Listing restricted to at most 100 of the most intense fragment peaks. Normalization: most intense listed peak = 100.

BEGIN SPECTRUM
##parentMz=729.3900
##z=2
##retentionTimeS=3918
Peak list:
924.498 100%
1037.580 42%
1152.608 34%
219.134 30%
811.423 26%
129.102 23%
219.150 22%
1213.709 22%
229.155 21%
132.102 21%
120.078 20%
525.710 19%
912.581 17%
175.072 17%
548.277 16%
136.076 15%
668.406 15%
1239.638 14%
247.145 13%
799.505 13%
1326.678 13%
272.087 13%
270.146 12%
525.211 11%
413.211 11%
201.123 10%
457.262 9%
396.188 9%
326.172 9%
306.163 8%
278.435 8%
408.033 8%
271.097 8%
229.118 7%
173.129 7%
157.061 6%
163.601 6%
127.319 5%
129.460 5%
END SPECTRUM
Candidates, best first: {"KPIEVDELLDSSL": "99%"}
Bonds covered: 6 of 12
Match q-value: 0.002
Neutral mass: 1456.765 Da
Residues whose order the peaks leave open: K1-E7
Peak assignments: [(924.498, "b8+"), (1037.580, "b9+"), (1152.608, "b10+"), (219.134, "y2+"), (811.423, "b7+"), (132.102, "y1+"), (175.072, "int. SS"), (1239.638, "b11+"), (1326.678, "b12+"), (201.123, "y2-H2O+"), (306.163, "y3+"), (229.118, "int. EV"), (157.061, "int. SS-H2O")]

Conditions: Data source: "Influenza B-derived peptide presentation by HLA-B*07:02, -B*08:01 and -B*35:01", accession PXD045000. organism=Homo sapiens. Sample details: strain: C1R.B*07:02; material: B-lymphoblastoid cells; genotype: transfected with HLA-B*07:02; treatment: uninfected; extract: HLA class I peptides immunopurified with W6/32 antibody; fraction: pool 2. The peptides were analyzed without enzymatic digestion. Instrument used: Q Exactive.